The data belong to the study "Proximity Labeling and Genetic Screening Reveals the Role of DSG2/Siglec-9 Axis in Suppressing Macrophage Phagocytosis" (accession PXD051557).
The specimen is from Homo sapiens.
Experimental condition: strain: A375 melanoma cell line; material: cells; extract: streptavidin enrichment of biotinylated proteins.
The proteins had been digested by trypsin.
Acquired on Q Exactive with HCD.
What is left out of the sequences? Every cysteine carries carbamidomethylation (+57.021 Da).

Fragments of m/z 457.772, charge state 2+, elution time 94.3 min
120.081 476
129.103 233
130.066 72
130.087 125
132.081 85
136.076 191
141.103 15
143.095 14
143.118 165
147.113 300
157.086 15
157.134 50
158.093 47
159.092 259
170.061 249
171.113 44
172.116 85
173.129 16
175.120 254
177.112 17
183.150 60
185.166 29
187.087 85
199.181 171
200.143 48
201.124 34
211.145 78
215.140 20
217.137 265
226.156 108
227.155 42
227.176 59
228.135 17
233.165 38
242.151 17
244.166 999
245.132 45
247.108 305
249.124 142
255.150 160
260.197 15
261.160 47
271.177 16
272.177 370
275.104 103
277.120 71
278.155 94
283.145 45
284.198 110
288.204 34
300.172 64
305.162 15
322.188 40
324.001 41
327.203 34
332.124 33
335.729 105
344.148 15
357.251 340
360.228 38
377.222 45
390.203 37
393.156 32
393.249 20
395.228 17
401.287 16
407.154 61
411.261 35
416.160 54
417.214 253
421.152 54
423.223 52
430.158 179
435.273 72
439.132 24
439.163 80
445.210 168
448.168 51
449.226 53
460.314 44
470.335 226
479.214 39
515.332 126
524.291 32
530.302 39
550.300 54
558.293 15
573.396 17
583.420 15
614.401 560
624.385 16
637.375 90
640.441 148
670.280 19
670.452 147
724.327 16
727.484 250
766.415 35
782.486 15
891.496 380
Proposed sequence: (pyro)-QYGLILPK [0.99]
PTMs: cyclisation to pyroglutamate on the N-terminus
Share of listed intensity explained: 35%
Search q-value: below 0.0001
From protein: Nuclear speckle splicing regulatory protein 1 (NSRP1, Q9H0G5)
Location: 7-14
Taxon: Homo sapiens
Residues whose order the peaks leave open: Q1-Y2
Assignments:
129.103 y1-H2O
130.087 y1-NH3
136.076 imm(Y)
147.113 y1
226.156 y2-H2O
227.155 y4-NH3++
244.166 y2
247.108 a2
275.104 b2
284.198 int. GLI
332.124 b3
357.251 y3
417.214 a4
445.210 b4
470.335 y4
530.302 a5
558.293 b5
583.420 y5
640.441 y6